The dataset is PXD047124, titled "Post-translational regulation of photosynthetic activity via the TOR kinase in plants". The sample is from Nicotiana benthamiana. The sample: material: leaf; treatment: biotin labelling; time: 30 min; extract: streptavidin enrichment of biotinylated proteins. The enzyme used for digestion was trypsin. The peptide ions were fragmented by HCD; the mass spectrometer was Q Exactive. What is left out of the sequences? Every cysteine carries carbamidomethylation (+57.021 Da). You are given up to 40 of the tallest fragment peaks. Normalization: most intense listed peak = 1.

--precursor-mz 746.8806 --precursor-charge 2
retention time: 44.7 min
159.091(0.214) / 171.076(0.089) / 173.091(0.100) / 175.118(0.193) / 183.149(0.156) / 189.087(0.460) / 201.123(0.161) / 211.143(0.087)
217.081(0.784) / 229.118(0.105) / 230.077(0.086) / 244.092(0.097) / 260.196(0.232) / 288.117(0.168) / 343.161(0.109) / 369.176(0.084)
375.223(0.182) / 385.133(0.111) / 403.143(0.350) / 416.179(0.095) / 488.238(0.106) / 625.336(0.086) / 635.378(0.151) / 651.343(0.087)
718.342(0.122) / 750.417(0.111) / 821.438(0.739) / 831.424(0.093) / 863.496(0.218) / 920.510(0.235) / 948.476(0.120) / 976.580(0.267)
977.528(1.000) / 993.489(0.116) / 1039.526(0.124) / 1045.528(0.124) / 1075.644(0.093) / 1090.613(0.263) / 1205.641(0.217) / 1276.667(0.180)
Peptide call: SEADLGVGEFLDLK [99%]
Modified residues: none | Monoisotopic mass: 1491.7457 Da | Bond coverage: 9 of 13 | Observed mass: 1491.747 Da | Residues whose order the peaks leave open: S1-E2, G8-E9, F10-L11, L13-K14
Fragment matches:
| m/z | ion |
|---|---|
| 189.087 | a2 |
| 201.123 | int DL-CO |
| 217.081 | b2 |
| 229.118 | int DL |
| 260.196 | y2 |
| 288.117 | b3 |
| 343.161 | int GVGE |
| 375.223 | y3 |
| 385.133 | b4-H2O |
| 403.143 | b4 |
| 635.378 | y5 |
| 821.438 | y7 |
| 920.510 | y8 |
| 977.528 | y9 |
| 1090.613 | y10 |
| 1205.641 | y11 |
| 1276.667 | y12 |